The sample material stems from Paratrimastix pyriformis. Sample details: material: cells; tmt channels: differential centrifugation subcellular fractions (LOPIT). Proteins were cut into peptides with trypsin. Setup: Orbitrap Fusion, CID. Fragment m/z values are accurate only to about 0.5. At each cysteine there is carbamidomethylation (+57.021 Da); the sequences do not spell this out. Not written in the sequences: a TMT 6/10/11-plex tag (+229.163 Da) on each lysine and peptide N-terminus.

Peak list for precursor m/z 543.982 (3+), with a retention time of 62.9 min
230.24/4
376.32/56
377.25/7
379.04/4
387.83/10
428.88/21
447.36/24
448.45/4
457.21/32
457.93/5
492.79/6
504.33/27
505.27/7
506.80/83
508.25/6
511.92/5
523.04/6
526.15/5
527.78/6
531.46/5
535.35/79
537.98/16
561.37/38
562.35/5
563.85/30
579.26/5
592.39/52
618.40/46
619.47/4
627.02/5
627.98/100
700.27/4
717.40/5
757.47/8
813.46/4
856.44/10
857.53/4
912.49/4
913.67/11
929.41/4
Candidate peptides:
* EAQAAGVGVGGGAK (very high)
Chemical formula: C64[13C]8H122N18[15N]2O22; Intensity explained: 89%; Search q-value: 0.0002; Protein match: Dynein intermediate chain 2 (PAPYR_2224, A0ABQ8UPV8); Position in protein: 277-290; Protein's organism: Paratrimastix pyriformis; Order not fixed by the main ion series: E1-G6
Annotated peaks: 376.32 -> y1; 377.25 -> y1 isotope; 387.83 -> y7++; 428.88 -> b7++; 447.36 -> y2; 457.21 -> b8++; 504.33 -> y3; 505.27 -> y3 isotope; 506.80 -> b9++; 535.35 -> b10++; 537.98 -> precursor-H2O+++; 561.37 -> y4; 562.35 -> y4 isotope; 563.85 -> b11++; 592.39 -> b12++; 618.40 -> y5; 619.47 -> y5 isotope; 627.98 -> b13++; 717.40 -> y6; 757.47 -> b6; 856.44 -> b7; 857.53 -> b7 isotope; 913.67 -> b8